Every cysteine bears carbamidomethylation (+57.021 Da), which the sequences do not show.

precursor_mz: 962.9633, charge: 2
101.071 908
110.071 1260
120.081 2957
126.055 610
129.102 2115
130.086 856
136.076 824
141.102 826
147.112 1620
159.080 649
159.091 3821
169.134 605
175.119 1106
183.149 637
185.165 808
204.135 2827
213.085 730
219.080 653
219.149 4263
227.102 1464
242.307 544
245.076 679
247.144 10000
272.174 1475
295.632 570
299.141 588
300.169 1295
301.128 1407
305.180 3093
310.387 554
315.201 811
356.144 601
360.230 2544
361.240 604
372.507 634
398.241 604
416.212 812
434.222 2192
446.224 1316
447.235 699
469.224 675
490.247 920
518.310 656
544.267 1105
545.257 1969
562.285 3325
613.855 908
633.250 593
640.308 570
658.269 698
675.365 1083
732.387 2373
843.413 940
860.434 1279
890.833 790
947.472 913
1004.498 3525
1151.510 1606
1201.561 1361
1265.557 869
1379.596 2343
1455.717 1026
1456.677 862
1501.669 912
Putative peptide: VFIWNNM[Oxidation]GSQGIQETGK (0.99)
Formula: C84H129N23O27S; Monoisotopic mass: 1923.9149 Da; Error: -1.5 ppm; Cleavages seen: 14 of 16
Fragment assignments:
imm(Q): 101.071
imm(F): 120.081
y1-H2O: 129.102
y1-NH3: 130.086
y1: 147.112
imm(W): 159.091
y2: 204.135
a2: 219.149
b2: 247.144
int(IW-CO): 272.174
int(IW): 300.169
int(WN): 301.128
y3: 305.180
b3: 360.230
y4-H2O: 416.212
y4: 434.222
int(FIW): 447.235
y5-H2O: 544.267
y5-NH3: 545.257
y5: 562.285
y6: 675.365
y7: 732.387
y8-NH3: 843.413
y8: 860.434
y9: 947.472
y10: 1004.498
y12: 1265.557
y13: 1379.596

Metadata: Source species: Homo sapiens. Conditions of this sample: strain: VCaP; material: prostate cancer cell line. Enzyme: trypsin. Acquired on Q Exactive Plus with HCD.